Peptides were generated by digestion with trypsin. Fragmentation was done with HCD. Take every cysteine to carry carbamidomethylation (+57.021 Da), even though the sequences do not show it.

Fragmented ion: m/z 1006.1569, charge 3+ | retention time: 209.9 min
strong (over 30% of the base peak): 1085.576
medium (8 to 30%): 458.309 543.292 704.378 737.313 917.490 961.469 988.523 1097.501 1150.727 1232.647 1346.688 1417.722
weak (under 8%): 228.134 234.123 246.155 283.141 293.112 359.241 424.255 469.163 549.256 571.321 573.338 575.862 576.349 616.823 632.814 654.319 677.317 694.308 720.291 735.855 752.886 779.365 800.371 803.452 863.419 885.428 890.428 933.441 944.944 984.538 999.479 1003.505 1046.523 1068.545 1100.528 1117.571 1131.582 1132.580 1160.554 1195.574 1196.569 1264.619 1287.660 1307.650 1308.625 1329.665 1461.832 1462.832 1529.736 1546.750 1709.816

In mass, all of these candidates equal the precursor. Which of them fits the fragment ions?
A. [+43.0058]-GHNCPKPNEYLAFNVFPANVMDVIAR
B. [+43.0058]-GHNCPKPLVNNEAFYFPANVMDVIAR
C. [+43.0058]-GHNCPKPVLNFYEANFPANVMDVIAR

Answer: C ([+43.0058]-GHNCPKPVLNFYEANFPANVMDVIAR). Matched b and y ions stand at 13 for A, 15 for B and 24 for C.

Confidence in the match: 0.90
Alternative assignments: GHNCPK[+43.0058]PVLNFYEANFPANVMDVIAR, 0.10
Fragment matches, taking the likeliest candidate: 228.134 int LN; 246.155 y2; 283.141 int PAN; 293.112 int YE; 359.241 y3; 424.255 int PVLN; 458.309 y4; 543.292 y10^2+; 571.321 int PVLNF; 573.338 y5; 616.823 y11^2+; 654.319 b11^2+; 704.378 y6; 720.291 b6-17; 735.855 b12^2+; 737.313 b6; 800.371 b13^2+; 803.452 y7; 917.490 y8; 933.441 b8; 988.523 y9; 1046.523 b9; 1068.545 y10-17; 1085.576 y10; 1131.582 y20-18^2+; 1160.554 b10; 1232.647 y11; 1307.650 b11; 1329.665 y12-17; 1346.688 y12; 1417.722 y13; 1529.736 y14-17; 1546.750 y14; 1709.816 y15